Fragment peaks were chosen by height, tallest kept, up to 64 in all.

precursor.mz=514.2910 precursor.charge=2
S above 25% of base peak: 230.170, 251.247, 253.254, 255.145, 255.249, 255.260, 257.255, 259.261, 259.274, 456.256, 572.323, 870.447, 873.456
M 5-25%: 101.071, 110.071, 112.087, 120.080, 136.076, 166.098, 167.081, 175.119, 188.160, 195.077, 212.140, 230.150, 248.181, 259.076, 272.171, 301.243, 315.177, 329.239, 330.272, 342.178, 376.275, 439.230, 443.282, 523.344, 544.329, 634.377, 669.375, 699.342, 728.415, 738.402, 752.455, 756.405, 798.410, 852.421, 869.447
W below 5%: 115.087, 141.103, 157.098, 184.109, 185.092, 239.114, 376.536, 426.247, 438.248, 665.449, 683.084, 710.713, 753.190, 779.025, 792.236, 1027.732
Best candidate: (tmt)-VGGEPSPR
Estimated confidence: 99%
Other contenders: nothing close
Calculated monoisotopic mass: 1026.5661 Da
Precursor error: +1.3 ppm
Matched intensity: 32%
Bonds covered: 6 of 7
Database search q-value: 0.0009
Source protein: Calponin-homology (CH) domain-containing protein (MGAL_10B092334B, A0A8B6CEG0)
Location: 2245-2252
Species: Mytilus galloprovincialis
Annotation: immonium R-NH3 = 112.087, y1 = 175.119, intact tag = 230.170, y2-NH3 = 255.145, y2 = 272.171, a1 = 301.243, b1 = 329.239, y3-NH3 = 342.178, y4-H2O = 438.248, y4-NH3 = 439.230, b3 = 443.282, y4 = 456.256, a4 = 544.329, b4 = 572.323, b5 = 669.375, y7 = 699.342, a6 = 728.415, b6-H2O = 738.402, b6 = 756.405

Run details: Origin (species): Mytilus galloprovincialis. Mediterranean mussels were challenged with waterborne Vibrio splendidus for 24 hours and hemolymph proteomes were compared with unchallenged controls. Hemocytes and serum were analysed separately, each as a TMT 10-plex of 5 control and 5 infected pools, fractionated into 8 high-pH fractions. Experimental condition: run type: fraction series; material: hemocytes; tmt mix: 5 control and 5 Vibrio splendidus infected pools; fraction: high pH fraction 4. Digest: trypsin. The mass spectrometer was LTQ Orbitrap Elite.